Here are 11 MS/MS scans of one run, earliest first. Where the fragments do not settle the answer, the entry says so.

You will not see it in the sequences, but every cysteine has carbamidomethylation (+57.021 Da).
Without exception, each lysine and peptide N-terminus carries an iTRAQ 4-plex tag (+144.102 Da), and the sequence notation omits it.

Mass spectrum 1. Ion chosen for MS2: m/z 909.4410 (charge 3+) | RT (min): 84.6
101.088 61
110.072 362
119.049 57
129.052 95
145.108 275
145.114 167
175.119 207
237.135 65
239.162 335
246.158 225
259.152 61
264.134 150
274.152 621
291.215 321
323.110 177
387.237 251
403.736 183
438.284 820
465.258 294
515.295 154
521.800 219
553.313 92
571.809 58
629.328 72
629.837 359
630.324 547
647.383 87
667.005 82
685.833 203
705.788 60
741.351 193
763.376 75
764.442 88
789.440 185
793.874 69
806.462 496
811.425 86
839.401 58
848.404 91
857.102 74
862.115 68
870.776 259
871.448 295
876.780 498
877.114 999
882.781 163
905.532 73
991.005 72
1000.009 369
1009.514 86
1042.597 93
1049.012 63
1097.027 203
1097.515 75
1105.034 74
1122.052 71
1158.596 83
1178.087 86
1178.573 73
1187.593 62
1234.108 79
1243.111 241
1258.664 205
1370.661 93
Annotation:
  291.215 y1
  438.284 y2
  553.313 y3
  806.462 y5
  403.736 y5²⁺
  905.532 y6
  1042.597 y7
  521.800 y7²⁺
  1258.664 y9
  629.837 y9²⁺
  274.152 b1
  387.237 b2
  515.295 b3
  630.324 b4
  789.440 y5-NH3
  1000.009 y16-H3PO4²⁺
  1097.515 y17-H2O²⁺
  1178.087 y19-H3PO4²⁺
  1370.661 b11-H3PO4
  685.833 b11-H3PO4²⁺
  793.874 b13-H3PO4²⁺
  246.158 a1
  876.780 prec-H3PO4³⁺
  237.135 internal-HV
  110.072 Imm-H
  145.108 whole tag
  877.114 prec-H3PO4³⁺ iso1
Candidate: EIQN[+0.9840]GT[+79.9663]LRESDSEHVPRDFK
Estimated probability: 90%
Close rivals: none found
From protein: Kinectin (Ktn1, Q61595) | Location: 66-85

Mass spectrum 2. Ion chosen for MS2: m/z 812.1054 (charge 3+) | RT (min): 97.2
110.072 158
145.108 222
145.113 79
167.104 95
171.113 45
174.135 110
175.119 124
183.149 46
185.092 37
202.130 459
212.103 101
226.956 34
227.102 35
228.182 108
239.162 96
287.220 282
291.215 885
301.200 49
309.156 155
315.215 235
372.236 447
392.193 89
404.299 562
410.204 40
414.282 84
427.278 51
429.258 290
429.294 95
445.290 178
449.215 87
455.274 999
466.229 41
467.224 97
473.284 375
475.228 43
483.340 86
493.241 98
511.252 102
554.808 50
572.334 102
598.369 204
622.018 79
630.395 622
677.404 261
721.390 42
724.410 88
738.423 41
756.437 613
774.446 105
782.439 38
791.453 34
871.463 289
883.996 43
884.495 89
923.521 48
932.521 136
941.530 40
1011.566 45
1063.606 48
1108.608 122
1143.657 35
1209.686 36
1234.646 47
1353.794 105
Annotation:
  291.215 y1
  404.299 y2
  630.395 y4
  774.446 y6
  202.130 b1
  315.215 b2
  372.236 b3
  473.284 b4
  756.437 y6-H2O
  871.463 y7-H2O
  1143.657 y8-H2O
  572.334 y8-H2O²⁺
  1353.794 y10-H2O
  677.404 y10-H2O²⁺
  883.996 y14-H3PO4²⁺
  932.521 y15-H3PO4²⁺
  1011.566 y17-H3PO4²⁺
  455.274 b4-H2O
  174.135 a1
  287.220 a2
  445.290 a4
  171.113 internal-IG
  185.092 internal-SP
  212.103 internal-PN
  227.102 internal-PE
  309.156 internal-PPN
  410.204 internal-TPPN
  483.340 internal-PIK
  598.369 internal-PIKN[+0.9840]
  145.108 whole tag
  884.495 y14-H3PO4²⁺ iso1
Candidate: GIGTPPNTT[+79.9663]PIKN[+0.9840]GSPEIK
Estimated probability: 85%
Close rivals: GIGTPPN[+0.9840]TT[+79.9663]PIKNGSPEIK - 5%
From protein: Histone-lysine N-methyltransferase NSD2 (Nsd2, Q8BVE8) | Location: 107-125

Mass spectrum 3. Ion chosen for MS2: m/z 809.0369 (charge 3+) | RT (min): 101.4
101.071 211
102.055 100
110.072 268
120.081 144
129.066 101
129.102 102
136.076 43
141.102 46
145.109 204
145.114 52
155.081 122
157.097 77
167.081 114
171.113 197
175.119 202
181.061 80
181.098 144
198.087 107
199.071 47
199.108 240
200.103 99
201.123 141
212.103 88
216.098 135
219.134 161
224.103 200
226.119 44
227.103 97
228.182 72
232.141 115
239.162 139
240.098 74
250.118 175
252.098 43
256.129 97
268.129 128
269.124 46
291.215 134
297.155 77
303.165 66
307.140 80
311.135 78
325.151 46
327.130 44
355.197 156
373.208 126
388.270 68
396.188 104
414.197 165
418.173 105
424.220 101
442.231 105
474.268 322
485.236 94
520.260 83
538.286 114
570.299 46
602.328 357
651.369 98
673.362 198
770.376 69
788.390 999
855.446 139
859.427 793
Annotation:
  219.134 y2
  373.208 y4
  232.141 b1
  474.268 b3
  602.328 b4
  673.362 b5
  788.390 b6
  859.427 b7
  201.123 y2-H2O
  355.197 y4-H2O
  442.231 y5-H3PO4
  770.376 b6-H2O
  256.129 internal-PGT
  414.197 internal-PTSQ
  485.236 internal-PTSQA
  101.071 Imm-Q
  102.055 Imm-E
  145.109 whole tag
Candidate: SLEQADAPTSQAGGVEAQS[+79.9663]PGTV isolated at M+1
Estimated probability: 90%
Close rivals: none found
From protein: Syncoilin (Sync, Q9EPM5) | Location: 448-470

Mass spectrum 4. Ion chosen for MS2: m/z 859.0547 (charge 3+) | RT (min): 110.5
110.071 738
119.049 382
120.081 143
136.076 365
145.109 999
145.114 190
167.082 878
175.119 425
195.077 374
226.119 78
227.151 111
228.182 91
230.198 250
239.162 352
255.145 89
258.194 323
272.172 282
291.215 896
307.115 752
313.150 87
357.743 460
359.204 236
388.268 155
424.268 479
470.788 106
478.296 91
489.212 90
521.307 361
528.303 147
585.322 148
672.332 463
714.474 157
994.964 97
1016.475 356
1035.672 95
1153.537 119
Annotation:
  175.119 y1
  272.172 y2
  359.204 y3
  672.332 y6
  1016.475 y9
  1153.537 y10
  258.194 b1
  255.145 y2-NH3
  424.268 b3-H3PO4
  994.964 b17-H3PO4²⁺
  230.198 a1
  313.150 internal-PNT
  110.071 Imm-H
  145.109 whole tag
Candidate: LPS[+79.9663]PPNTVDM[+15.9949]EHGTWPSESPR isolated at M+1
Estimated probability: 85%
Close rivals: none found
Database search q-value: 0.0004 | From protein: Protein prune homolog 2 (Prune2, Q52KR3) | Location: 1230-1250

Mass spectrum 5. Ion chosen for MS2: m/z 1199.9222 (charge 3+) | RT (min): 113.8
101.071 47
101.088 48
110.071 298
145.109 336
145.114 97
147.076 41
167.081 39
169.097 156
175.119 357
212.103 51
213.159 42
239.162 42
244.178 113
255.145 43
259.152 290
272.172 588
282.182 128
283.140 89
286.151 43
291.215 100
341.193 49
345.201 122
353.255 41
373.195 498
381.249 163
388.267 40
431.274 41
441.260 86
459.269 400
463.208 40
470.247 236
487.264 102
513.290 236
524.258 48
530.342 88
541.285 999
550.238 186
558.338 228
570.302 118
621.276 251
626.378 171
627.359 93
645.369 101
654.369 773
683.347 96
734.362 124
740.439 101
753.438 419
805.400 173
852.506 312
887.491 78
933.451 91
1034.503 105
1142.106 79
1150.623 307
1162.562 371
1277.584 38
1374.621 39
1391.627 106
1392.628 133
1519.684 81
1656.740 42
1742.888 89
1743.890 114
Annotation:
  175.119 y1
  463.208 y3
  550.238 y4
  621.276 y5
  734.362 y6
  805.400 y7
  933.451 y8
  1034.503 y9
  1162.562 y11
  1277.584 y12
  1391.627 y13
  1519.684 y14
  1656.740 y15
  259.152 b1
  373.195 b2
  470.247 b3
  541.285 b4
  654.369 b5
  753.438 b6
  852.506 b7
  286.151 y2-NH3
  524.258 b4-NH3
  345.201 a2
  513.290 a4
  626.378 a5
  169.097 internal-PA
  212.103 internal-NP
  213.159 internal-IV
  282.182 internal-PAI
  283.140 internal-NPA
  381.249 internal-PAIV
  101.071 Imm-Q
  110.071 Imm-H
  145.109 whole tag
  1392.628 y13 iso1
Candidate: NNPAIVVIGNNGQINYDHQNDGATQALASCQR isolated at M+1
Estimated probability: 65%
Close rivals: NNPAIVVIGNN[+0.9840]GQINYDHQNDGATQALASCQR - 25%
Either deamidation, or the instrument picked a heavier isotope.
From protein: Protein ERGIC-53 (Lman1, Q9D0F3) | Location: 169-200

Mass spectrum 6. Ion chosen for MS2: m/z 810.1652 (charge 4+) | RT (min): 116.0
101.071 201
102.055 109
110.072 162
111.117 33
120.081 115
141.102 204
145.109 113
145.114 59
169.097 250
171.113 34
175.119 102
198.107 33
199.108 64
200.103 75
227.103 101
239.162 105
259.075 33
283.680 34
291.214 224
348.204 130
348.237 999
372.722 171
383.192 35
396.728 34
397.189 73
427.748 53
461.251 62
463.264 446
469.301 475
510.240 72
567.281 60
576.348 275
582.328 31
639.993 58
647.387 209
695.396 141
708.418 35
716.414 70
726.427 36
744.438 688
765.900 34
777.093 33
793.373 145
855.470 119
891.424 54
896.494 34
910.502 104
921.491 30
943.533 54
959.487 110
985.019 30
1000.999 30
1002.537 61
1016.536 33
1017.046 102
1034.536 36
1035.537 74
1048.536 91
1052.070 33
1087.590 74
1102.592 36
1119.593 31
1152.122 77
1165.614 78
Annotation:
  291.214 y1
  348.237 y2
  463.264 y3
  576.348 y4
  647.387 y5
  744.438 y6
  372.722 y6²⁺
  943.533 y8
  567.281 b3
  793.373 b5
  397.189 b5²⁺
  510.240 b7²⁺
  959.487 b14²⁺
  639.993 b14³⁺
  726.427 y6-H2O
  855.470 y7-NH3
  427.748 y7-H2O²⁺
  469.301 b3-H3PO4
  283.680 b4-H3PO4²⁺
  695.396 b5-H3PO4
  348.204 b5-H3PO4²⁺
  396.728 b6-H3PO4²⁺
  921.491 b7-H3PO4
  461.251 b7-H3PO4²⁺
  716.414 b11-H3PO4²⁺
  910.502 b14-H3PO4²⁺
  1048.536 b16-H3PO4²⁺
  141.102 internal-PA-CO
  169.097 internal-PA
  171.113 internal-VA
  199.108 internal-PE-CO
  200.103 internal-AQ
  227.103 internal-PE
  101.071 Imm-Q
  102.055 Imm-E
  145.109 whole tag
Candidate: RVS[+79.9663]PEPELQLRPYQM[+15.9949]EVAQPALDGK isolated at M+2
Estimated probability: 98%
Close rivals: none found
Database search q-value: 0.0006 | From protein: Interferon-induced helicase C domain-containing protein 1 (Ifih1, Q8R5F7) | Location: 300-324

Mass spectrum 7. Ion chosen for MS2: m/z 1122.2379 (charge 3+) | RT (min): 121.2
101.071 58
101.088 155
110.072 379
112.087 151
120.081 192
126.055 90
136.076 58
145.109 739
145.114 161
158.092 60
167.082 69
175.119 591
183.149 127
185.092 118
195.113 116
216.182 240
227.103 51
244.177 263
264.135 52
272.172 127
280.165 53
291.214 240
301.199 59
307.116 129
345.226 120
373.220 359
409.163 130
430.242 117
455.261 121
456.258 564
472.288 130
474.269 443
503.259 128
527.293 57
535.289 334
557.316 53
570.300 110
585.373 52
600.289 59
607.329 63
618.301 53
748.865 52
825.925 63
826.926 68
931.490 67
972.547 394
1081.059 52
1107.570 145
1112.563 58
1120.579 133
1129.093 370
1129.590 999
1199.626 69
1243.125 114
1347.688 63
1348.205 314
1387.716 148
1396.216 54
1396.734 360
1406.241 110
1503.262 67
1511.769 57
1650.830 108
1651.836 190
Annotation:
  175.119 y1
  472.288 y4
  585.373 y5
  972.547 y9
  1650.830 y17
  825.925 y17²⁺
  1129.093 y22²⁺
  244.177 b1
  373.220 b2
  474.269 b3
  158.092 y1-NH3
  455.261 y4-NH3
  535.289 y10-H2O²⁺
  1120.579 y22-NH3²⁺
  1396.216 y28-H3PO4²⁺
  456.258 b3-H2O
  216.182 a1
  345.226 a2
  607.329 internal-PPQQR
  101.071 Imm-Q
  112.087 Imm-R-NH3
  145.109 whole tag
  1129.590 y22²⁺ iso1
  1651.836 y17 iso1
Candidate: VETPPLSAS[+79.9663]PPQQRPPGPGTGDSAQTLPSLR isolated at M+2
Estimated probability: 35%
Close rivals: VETPPLS[+79.9663]ASPPQQRPPGPGTGDSAQTLPSLR isolated at M+2 - 30%; VETPPLS[+79.9663]ASPPQQ[+0.9840]RPPGPGTGDSAQTLPSLR isolated at M+1 - 10%; VETPPLS[+79.9663]ASPPQ[+0.9840]QRPPGPGTGDSAQTLPSLR isolated at M+1 - 10%
From protein: TSC22 domain family protein 4 (Tsc22d4, Q9EQN3) | Location: 181-211

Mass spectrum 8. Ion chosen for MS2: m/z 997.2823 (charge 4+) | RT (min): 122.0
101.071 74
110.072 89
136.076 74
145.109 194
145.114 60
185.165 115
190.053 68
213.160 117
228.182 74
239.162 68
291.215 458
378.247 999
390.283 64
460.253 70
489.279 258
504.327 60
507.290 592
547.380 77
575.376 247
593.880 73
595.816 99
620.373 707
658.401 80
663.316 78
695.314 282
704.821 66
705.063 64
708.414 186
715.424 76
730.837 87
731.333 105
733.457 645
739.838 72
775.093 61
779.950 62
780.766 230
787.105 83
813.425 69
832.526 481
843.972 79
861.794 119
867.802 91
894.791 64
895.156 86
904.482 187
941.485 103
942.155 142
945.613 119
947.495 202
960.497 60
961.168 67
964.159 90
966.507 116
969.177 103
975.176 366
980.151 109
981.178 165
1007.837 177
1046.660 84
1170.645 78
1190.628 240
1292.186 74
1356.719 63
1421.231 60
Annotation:
  291.215 y1
  378.247 y2
  507.290 y3
  620.373 y4
  733.457 y5
  832.526 y6
  945.613 y7
  1046.660 y8
  575.376 b3
  593.880 b7²⁺
  658.401 b8²⁺
  715.424 b9²⁺
  843.972 b11²⁺
  775.093 b16³⁺
  813.425 b17³⁺
  980.151 b21³⁺
  489.279 y3-H2O
  1170.645 b17-H3PO4²⁺
  1292.186 b19-H3PO4²⁺
  547.380 a3
  185.165 internal-IV-CO
  213.160 internal-IV
  101.071 Imm-Q
  145.109 whole tag
Candidate: TGKPLEKENQESLRS[+79.9663]LDENQETIVLLESK isolated at M+2
Estimated probability: 40%
Close rivals: TGKPLEKENQES[+79.9663]LRSLDENQETIVLLESK isolated at M+2 - 35%; TGKPLEKENQESLRS[+79.9663]LDEN[+0.9840]QETIVLLESK isolated at M+1 - 10%; TGKPLEKENQESLRS[+79.9663]LDENQ[+0.9840]ETIVLLESK isolated at M+1 - 10%
From protein: Nestin (Nes, Q6P5H2) | Location: 827-855

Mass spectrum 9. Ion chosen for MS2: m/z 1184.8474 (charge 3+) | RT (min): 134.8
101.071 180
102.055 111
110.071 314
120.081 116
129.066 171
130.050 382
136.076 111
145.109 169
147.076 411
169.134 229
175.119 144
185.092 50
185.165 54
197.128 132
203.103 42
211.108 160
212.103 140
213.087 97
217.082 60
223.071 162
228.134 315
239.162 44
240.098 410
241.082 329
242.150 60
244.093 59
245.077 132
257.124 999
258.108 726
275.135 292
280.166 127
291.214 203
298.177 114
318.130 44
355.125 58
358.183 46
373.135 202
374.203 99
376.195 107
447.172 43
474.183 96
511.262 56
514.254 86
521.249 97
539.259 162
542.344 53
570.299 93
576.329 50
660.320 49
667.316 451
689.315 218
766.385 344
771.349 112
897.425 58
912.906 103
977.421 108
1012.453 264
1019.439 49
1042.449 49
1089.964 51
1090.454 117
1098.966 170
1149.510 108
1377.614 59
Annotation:
  147.076 y1
  275.135 y2
  374.203 y3
  376.195 b3
  539.259 b4
  667.316 b5
  766.385 b6
  897.425 b7
  1012.453 b8
  1149.510 b9
  1377.614 b11
  689.315 b11²⁺
  129.066 y1-H2O
  130.050 y1-NH3
  257.124 y2-H2O
  258.108 y2-NH3
  358.183 b3-H2O
  521.249 b4-H2O
  912.906 b15-H3PO4²⁺
  977.421 b16-H3PO4²⁺
  1098.966 b18-H3PO4²⁺
  511.262 a4
  169.134 internal-PV-CO
  185.092 internal-TT-H2O
  197.128 internal-PV
  203.103 internal-TT
  212.103 internal-NP
  217.082 internal-TD
  228.134 internal-QV
  242.150 internal-QI
  244.093 internal-NE
  245.077 internal-DE
  280.166 internal-PVT-H2O
  298.177 internal-PVT
  318.130 internal-TTD
  355.125 internal-NEE-H2O
  373.135 internal-NEE
  447.172 internal-TTDE
  474.183 internal-TNEE
  514.254 internal-PVTTD
  101.071 Imm-Q
  102.055 Imm-E
  110.071 Imm-H
  136.076 Imm-Y
  145.109 whole tag
Candidate: GSSYQVMDHLDYS[+79.9663]TNEENPVTTDEQIVQQ isolated at M+1
Estimated probability: 65%
Close rivals: GSSYQVMDHLDYST[+79.9663]NEENPVTTDEQIVQQ isolated at M+1 - 35%
The site of the modification is ambiguous.
From protein: Signal peptide peptidase-like 2A (Sppl2a, Q9JJF9) | Location: 495-523

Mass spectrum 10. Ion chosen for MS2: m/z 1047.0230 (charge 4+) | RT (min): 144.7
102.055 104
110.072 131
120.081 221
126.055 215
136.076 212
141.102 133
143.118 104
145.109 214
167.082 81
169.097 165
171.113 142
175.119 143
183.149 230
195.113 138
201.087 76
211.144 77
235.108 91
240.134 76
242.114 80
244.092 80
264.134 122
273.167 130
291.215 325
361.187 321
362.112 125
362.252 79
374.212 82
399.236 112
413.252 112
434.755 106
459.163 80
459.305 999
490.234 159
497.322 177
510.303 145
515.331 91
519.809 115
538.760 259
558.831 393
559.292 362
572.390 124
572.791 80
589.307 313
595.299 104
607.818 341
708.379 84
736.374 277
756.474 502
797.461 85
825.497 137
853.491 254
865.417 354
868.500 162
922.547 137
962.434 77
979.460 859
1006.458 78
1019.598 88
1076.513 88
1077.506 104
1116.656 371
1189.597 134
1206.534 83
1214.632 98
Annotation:
  291.215 y1
  362.252 y2
  459.305 y3
  572.390 y4
  756.474 y6
  559.292 y9²⁺
  1214.632 y10
  607.818 y10²⁺
  273.167 b1
  374.212 b2
  589.307 b4
  736.374 b5
  865.417 b6
  979.460 b7
  1076.513 b8
  1189.597 b9
  825.497 y7-H3PO4
  413.252 y7-H3PO4²⁺
  922.547 y8-H3PO4
  1019.598 y9-H3PO4
  510.303 y9-H3PO4²⁺
  1116.656 y10-H3PO4
  558.831 y10-H3PO4²⁺
  962.434 b7-NH3
  708.379 a5
  141.102 internal-AP-CO
  143.118 internal-AV-CO
  169.097 internal-AP
  171.113 internal-AV
  183.149 internal-PI-CO
  195.113 internal-PP
  201.087 internal-AE
  211.144 internal-PI
  235.108 internal-YA
  244.092 internal-EN
  362.112 internal-PPS[+79.9663]
  459.163 internal-PPPS[+79.9663]
  102.055 Imm-E
  120.081 Imm-F
  136.076 Imm-Y
  145.109 whole tag
  1077.506 b8 iso1
Candidate: QTTNFENPIYAEMDTEQKEAVAVAPPPS[+79.9663]PSLPAK isolated at M+2
Estimated probability: 95%
Close rivals: QTTNFENPIYAEMDTEQ[+0.9840]KEAVAVAPPPS[+79.9663]PSLPAK isolated at M+1 - 5%
Either deamidation, or the instrument picked a heavier isotope.
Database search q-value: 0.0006 | From protein: Low-density lipoprotein receptor-related protein 2 (Lrp2, A2ARV4) | Location: 4597-4630

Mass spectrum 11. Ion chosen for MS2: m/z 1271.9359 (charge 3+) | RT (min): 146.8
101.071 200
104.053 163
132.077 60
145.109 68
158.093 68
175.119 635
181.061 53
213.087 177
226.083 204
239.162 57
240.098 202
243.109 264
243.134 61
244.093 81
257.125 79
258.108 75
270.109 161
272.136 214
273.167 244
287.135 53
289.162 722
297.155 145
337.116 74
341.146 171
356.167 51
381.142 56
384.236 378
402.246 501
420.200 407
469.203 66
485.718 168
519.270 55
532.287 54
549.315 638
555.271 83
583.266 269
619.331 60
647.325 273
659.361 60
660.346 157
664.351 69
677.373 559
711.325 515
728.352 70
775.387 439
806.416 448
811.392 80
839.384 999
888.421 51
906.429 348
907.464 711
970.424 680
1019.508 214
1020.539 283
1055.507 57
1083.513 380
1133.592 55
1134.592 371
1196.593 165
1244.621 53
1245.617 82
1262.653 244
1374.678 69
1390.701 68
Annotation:
  175.119 y1
  289.162 y2
  402.246 y3
  549.315 y4
  677.373 y5
  806.416 y6
  907.464 y7
  1020.539 y8
  1134.592 y9
  1262.653 y10
  1390.701 y11
  273.167 b1
  420.200 b2
  583.266 b3
  711.325 b4
  839.384 b5
  970.424 b6
  1083.513 b7
  1196.593 b8
  158.093 y1-NH3
  272.136 y2-NH3
  384.236 y3-H2O
  532.287 y4-NH3
  660.346 y5-NH3
  1245.617 y10-NH3
  519.270 b3-CH4SO
  647.325 b4-CH4SO
  775.387 b5-CH4SO
  906.429 b6-CH4SO
  1019.508 b7-CH4SO
  555.271 a3
  811.392 a5
  1055.507 a7
  213.087 internal-PD
  240.098 internal-QE-H2O
  243.109 internal-NQ
  243.134 internal-LE
  244.093 internal-DQ
  257.125 internal-QQ
  258.108 internal-QE
  270.109 internal-DGP
  341.146 internal-PDQ
  469.203 internal-PDQQ
  101.071 Imm-Q
  104.053 Imm-M
  145.109 whole tag
Candidate: QM[+15.9949]YQQMLLEGGVNQEDGPDQQQNLTEQFLNR isolated at M+2
Estimated probability: 85%
Close rivals: QM[+15.9949]YQQMLLEGGVN[+0.9840]QEDGPDQQQNLTEQFLNR isolated at M+1 - 10%
Either deamidation, or the instrument picked a heavier isotope.
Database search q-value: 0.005 | From protein: WD repeat-containing protein 47 (Wdr47, Q8CGF6) | Location: 449-479

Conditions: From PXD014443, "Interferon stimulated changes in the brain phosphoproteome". Material from Mus musculus was analysed. Conditions of this sample: material: primary astrocytes; extract: singly phosphorylated peptides; fraction: 2. Protein digestion was performed with trypsin. Analysis was carried out on Q Exactive.